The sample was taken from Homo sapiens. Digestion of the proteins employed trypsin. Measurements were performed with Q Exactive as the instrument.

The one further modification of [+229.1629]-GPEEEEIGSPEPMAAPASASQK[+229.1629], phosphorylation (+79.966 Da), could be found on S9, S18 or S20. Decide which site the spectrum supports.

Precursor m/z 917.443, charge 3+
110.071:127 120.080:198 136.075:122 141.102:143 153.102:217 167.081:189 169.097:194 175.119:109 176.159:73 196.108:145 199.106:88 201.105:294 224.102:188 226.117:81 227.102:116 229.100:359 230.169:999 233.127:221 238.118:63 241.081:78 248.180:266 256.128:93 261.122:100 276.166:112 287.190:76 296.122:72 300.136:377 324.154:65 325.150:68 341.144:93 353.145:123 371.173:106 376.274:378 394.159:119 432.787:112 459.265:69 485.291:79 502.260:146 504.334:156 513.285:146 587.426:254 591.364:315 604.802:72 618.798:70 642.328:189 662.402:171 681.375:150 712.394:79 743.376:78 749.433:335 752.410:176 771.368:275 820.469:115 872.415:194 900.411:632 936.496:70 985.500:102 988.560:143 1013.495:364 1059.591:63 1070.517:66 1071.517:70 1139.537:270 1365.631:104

S9 is the site: [+229.1629]-GPEEEEIGS[+79.9663]PEPMAAPASASQK[+229.1629]. The observation of y5 at 749.433, y6 at 820.469 and y8 at 988.560 is consistent with S9 and inconsistent with S18. Ion(s) y3 at 591.364, y4 at 662.402 and y5 at 749.433: match for S9, no match for S20.

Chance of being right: 90%
Ion assignments:
| m/z | ion |
|---|---|
| 376.274 | y1 |
| 504.334 | y2 |
| 591.364 | y3 |
| 662.402 | y4 |
| 749.433 | y5 |
| 820.469 | y6 |
| 459.265 | y7^2 |
| 988.560 | y8 |
| 1059.591 | y9 |
| 287.190 | b1 |
| 513.285 | b3 |
| 642.328 | b4 |
| 771.368 | b5 |
| 900.411 | b6 |
| 1013.495 | b7 |
| 1070.517 | b8 |
| 1139.537 | b9-H3PO4 |
| 1365.631 | b11-H3PO4 |
| 485.291 | a3 |
| 743.376 | a5 |
| 872.415 | a6 |
| 985.500 | a7 |
| 238.118 | int(PAS-H2O) |
| 256.128 | int(PAS) |
| 300.136 | int(PMA) |
| 324.154 | int(PEP) |
| 371.173 | int(PMAA) |
| 230.169 | intact tag |
| 1071.517 | b8 iso1 |